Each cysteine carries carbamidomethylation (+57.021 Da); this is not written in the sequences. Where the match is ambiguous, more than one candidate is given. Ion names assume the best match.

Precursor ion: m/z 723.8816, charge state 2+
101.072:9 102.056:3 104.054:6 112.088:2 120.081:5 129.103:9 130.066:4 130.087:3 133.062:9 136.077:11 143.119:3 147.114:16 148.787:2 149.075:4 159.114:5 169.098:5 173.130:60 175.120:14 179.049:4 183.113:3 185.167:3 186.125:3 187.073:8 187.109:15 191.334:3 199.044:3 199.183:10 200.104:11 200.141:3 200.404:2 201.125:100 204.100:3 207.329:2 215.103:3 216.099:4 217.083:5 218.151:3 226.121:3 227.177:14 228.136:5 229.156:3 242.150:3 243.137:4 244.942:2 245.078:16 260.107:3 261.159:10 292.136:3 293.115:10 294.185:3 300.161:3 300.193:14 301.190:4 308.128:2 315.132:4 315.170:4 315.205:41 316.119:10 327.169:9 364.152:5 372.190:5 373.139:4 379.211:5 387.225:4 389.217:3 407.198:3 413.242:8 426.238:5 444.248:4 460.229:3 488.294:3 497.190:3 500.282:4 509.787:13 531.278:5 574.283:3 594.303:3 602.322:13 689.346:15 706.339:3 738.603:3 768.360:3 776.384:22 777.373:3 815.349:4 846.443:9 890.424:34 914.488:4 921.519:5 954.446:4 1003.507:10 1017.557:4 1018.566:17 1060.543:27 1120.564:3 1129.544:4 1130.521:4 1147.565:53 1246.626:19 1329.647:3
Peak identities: y1 147.114, y2 218.151, y3 315.205, y5 531.278, y6 602.322, y7 689.346, y8 776.384, y9 890.424, y11 1060.543, y12 1147.565, y12++ 574.283, y13 1246.626, b2 201.125, b3 300.193, b4 387.225, b5 444.248, b11 1003.507, y1-H2O 129.103, y1-NH3 130.087, y2-H2O 200.141, y12-H2O 1129.544, b2-H2O 183.113, b5-H2O 426.238, a2 173.130, internal-VS-CO 159.114, internal-PA 169.098, internal-VS 187.109, internal-SE 217.083, internal-LN 228.136, internal-LNS 315.170, internal-SGLN 372.190, imm. E 102.056
Potential peptides:
1. SLVSGLNSSASEPAK, probability 99%
Mods: none
Elemental formula: C60H103N17O24
Precursor error: +8.6 ppm
Backbone bonds with an ion: 13 of 14
Source protein: N(6)-adenosine-methyltransferase catalytic subunit METTL3 (METTL3, Q86U44)
Measured neutral mass: 1445.749 Da

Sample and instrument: Sample source (organism): Homo sapiens. The sample: method: Q Exactive, LC-MS/MS. Precursor fragmentation: HCD.